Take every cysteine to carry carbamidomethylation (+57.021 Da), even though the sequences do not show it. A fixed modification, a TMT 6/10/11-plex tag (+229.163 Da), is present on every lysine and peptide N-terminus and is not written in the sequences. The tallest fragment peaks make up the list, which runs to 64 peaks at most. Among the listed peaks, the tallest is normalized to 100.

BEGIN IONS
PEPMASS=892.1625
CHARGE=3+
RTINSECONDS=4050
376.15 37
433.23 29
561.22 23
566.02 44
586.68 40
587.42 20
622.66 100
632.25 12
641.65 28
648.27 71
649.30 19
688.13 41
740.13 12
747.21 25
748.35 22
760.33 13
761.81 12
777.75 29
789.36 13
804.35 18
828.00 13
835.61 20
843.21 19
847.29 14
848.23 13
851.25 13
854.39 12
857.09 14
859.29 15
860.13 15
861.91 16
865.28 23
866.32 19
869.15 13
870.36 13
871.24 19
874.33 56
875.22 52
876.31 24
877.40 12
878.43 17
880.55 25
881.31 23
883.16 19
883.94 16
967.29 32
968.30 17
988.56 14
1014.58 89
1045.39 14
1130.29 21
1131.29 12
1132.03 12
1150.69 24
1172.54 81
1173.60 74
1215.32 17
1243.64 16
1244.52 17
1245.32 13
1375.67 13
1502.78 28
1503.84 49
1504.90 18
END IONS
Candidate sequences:
1. GLAGIYYYLMQPSLQVSQGK - 0.99
Formula: C118[13C]8H198N26[15N]2O33S; Mass error: +1.9 ppm; Share of listed intensity explained: 37%; Backbone bonds with an ion: 12 of 19; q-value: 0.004; Precursor neutral mass: 2673.466 Da; Cleavage: one end was not made by the enzyme
Identified fragments:
y1: 376.15
y2: 433.23
y3: 561.22
y4: 648.27
y5: 747.21
y7: 988.56
y9: 1172.54
y9 2+: 586.68
y13 2+: 854.39
b6: 804.35
b7: 967.29
b8: 1130.29
b9: 1243.64
b10 2+: 688.13
b11: 1502.78
y4 M+1: 649.30
b7 M+1: 968.30
b8 M+1: 1131.29
y9 M+1: 1173.60

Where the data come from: Species: Homo sapiens. Experimental condition: material: cells (streptavidin-enriched proximity-labeled proteins); genotype: doxycycline-inducible AT1R-APEX overexpression; extract: biotin-streptavidin enrichment; method: TMT multiplexed labeling, Orbitrap. The digestion used trypsin. Precursor fragmentation: CID. Fragments were measured at unit resolution, so match them within 0.5 m/z.